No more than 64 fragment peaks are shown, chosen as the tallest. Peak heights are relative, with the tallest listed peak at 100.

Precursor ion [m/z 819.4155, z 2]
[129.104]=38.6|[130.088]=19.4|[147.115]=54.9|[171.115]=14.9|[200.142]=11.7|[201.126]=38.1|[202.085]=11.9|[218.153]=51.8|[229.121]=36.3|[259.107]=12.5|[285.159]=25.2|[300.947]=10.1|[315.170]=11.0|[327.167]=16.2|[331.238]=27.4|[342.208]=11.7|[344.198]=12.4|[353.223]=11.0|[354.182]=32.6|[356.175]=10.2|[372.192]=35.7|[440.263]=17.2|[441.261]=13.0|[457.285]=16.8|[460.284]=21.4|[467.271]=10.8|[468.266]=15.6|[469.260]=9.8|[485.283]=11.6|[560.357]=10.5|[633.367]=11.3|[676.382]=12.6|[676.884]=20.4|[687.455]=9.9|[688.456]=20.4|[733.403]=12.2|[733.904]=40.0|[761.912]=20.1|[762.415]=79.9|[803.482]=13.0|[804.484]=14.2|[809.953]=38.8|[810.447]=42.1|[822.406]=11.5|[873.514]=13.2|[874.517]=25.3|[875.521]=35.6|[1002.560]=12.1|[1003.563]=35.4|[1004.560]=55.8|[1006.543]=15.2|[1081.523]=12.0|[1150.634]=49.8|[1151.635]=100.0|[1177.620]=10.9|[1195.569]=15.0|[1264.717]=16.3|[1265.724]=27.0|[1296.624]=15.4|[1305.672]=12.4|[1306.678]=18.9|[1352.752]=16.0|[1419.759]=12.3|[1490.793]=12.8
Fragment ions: 147.115 (y1 +K); 822.406 (y7); 1081.523 (y10 +GTT); 1195.569 (y11 +N); 1296.624 (y12 +T); 761.912 (y14(2+) +IL); 229.121 (b2 +DI); 342.208 (b3 +L); 129.104 (y1-H2O); 130.088 (y1-NH3); 201.126 (a2)
Candidates:
1) DILTNGTTWTASTEK (confidence 90%)
Molecular formula: C70H112N18O27
Calculated mass: 1636.7944 Da
Matched intensity: 18%
Bond coverage: 7 of 14
Measured neutral mass: 1636.816 Da

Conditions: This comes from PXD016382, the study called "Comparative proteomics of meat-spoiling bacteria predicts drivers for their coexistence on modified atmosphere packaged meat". Recorded for this sample: material: bacterial cells; medium: meat simulation medium; time: exponential growth phase. The digestion used trypsin. Spectra were recorded on Q Exactive HF-X using HCD fragmentation.